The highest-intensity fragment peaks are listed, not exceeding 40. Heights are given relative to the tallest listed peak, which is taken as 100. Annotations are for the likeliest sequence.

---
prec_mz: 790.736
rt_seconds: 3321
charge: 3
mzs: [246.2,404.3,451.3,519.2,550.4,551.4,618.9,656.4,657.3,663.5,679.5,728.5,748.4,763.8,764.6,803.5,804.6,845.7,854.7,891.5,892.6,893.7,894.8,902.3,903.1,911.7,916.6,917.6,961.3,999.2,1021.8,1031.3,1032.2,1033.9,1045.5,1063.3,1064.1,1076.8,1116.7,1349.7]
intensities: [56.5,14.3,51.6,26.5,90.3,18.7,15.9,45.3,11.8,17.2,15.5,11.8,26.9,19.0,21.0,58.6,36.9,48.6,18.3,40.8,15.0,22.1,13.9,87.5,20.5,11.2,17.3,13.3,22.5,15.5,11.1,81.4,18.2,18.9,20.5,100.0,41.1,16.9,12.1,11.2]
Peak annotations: y2 +AR 246.2, y5 +SAD 519.2, y6 +H 656.4, y7 +F 803.5, y8 +I 916.6, y9 +E 1045.5, y10 +A 1116.7, b3 +(+304.21)-NM(+15.99)L 679.5, b5 +LV 891.5, b9(2+) 663.5, b16(2+) 1063.3, b14-18(2+) 961.3, y6 iso1 657.3, y7 iso1 804.6, b5 iso1 892.6
Peptide: (+304.21)-NM(+15.99)LLVM(+15.99)DTAEIFHSADAR
How sure: 90%
Modifications: an iTRAQ 8-plex tag on the N-terminus, oxidation on M2 and oxidation on M6
Chemical formula: C94[13C]7H164N27[15N]O33S2
Explained intensity: 41%
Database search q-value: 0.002
Protein match: Golgi brefeldin A resistant guanine nucleotide exchange factor 1 (Gbf1, F1M8X9)
Position in protein: 1676-1693
Neutral mass: 2369.186 Da

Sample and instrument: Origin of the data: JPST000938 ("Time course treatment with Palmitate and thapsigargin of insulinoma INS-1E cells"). Biological source: Rattus rattus. Recorded for this sample: material: INS-1E insulinoma cells; strain: INS-1E. The sample was digested using trypsin. Instrument: LTQ Orbitrap Velos (fragmentation by CID). MS2 resolution: low (0.5 m/z tolerance).